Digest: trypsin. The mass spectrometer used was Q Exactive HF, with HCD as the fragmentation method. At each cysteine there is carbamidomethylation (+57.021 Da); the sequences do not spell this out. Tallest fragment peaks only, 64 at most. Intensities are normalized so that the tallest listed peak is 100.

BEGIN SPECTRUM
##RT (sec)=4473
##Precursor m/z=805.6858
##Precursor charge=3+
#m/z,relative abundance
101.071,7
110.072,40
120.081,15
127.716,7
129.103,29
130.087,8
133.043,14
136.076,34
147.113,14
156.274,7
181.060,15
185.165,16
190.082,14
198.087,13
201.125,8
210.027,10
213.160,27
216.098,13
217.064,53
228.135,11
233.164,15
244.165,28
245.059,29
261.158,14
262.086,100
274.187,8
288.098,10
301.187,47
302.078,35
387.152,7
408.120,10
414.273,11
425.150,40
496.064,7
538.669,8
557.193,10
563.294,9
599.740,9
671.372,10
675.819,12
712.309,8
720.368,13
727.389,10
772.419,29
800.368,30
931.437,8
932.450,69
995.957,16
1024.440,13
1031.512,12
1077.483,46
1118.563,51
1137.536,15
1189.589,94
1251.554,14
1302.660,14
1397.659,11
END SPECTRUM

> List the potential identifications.
M[Oxidation]NYEDFCHIASVCTEQIGPK
Estimated probability: 0.99

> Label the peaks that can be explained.
262.086 b2
1189.589 y11
932.450 y8
301.187 y3
1077.483 y18++
425.150 b3
110.072 immonium H
136.076 immonium Y
245.059 b2-NH3
129.103 y1-H2O
772.419 y7
244.165 y2
995.957 y17++
120.081 immonium F
1302.660 y12
133.043 immonium C(cam)
147.113 y1
720.368 y13++
198.087 b2-CH4SO
1031.512 y9
414.273 y4
408.120 b3-NH3
557.193 b8++
671.372 y6
931.437 y16++
130.087 y1-NH3
101.071 immonium Q